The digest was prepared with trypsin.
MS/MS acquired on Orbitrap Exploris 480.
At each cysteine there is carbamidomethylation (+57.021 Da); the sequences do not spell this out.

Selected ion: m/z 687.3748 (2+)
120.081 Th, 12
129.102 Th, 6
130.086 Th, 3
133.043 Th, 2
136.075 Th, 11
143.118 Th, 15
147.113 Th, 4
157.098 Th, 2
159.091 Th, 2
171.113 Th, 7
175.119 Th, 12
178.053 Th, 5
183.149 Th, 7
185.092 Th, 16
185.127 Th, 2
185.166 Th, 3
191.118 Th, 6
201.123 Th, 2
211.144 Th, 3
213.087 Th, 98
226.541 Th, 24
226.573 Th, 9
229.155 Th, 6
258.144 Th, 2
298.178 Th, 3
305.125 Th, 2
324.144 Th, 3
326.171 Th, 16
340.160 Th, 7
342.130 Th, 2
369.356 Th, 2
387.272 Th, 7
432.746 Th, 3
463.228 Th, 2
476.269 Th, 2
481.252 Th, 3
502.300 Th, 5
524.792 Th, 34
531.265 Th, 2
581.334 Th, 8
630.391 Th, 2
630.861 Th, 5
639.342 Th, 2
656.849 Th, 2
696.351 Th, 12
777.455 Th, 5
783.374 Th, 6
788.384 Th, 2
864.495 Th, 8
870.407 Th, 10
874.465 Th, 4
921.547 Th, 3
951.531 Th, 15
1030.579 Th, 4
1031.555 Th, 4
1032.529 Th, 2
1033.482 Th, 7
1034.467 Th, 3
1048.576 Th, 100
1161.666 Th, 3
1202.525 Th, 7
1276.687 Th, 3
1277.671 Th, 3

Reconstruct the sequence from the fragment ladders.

Precursor m/z 687.3748, charge 2+, neutral mass 1372.735 Da.

From a start of water plus a proton (19.018), the y ions read from the C-terminal end:
y1 175.119: +156.101 = R
y3 387.272: +212.153 = tentatively L/I + V, order unknown
y4 502.300: +115.028 = D
y5 630.391: +128.091 = K
y6 777.455: +147.064 = F
y7 864.495: +87.040 = S
y8 951.531: +87.036 = S
y9 1048.576: +97.045 = P
y10 1161.666: +113.090 = L/I
y11 1276.687: +115.021 = D
From: last y ion; to: whole peptide (MH+); difference: 97.06 = P

b ions: N-terminus first, starting mass one proton (1.007):
b2 213.087: +212.080 = tentatively D + P, order unknown
b3 326.171: +113.084 = L/I

That gives PDLPSSFKD(212.153 Da)R; these steps do not settle the rest. L = Leu or Ile.

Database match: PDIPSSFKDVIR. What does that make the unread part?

VI accounts for the 212.153 gap (calc. 212.152).
Total: 1372.735 Da calculated, 1372.735 Da from the precursor.

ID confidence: secure, 99%
Marked peaks:
  120.081 immonium F
  175.119 y1
  183.149 internal IP-CO
  185.092 a2
  211.144 internal IP
  213.087 b2
  298.178 a3
  326.171 b3
  387.272 y3
  432.746 y7++
  476.269 y8++
  502.300 y4
  524.792 y9++
  581.334 y10++
  630.391 y5
  777.455 y6
  864.495 y7
  951.531 y8
  1030.579 y9-H2O
  1031.555 y9-NH3
  1048.576 y9
  1161.666 y10
  1276.687 y11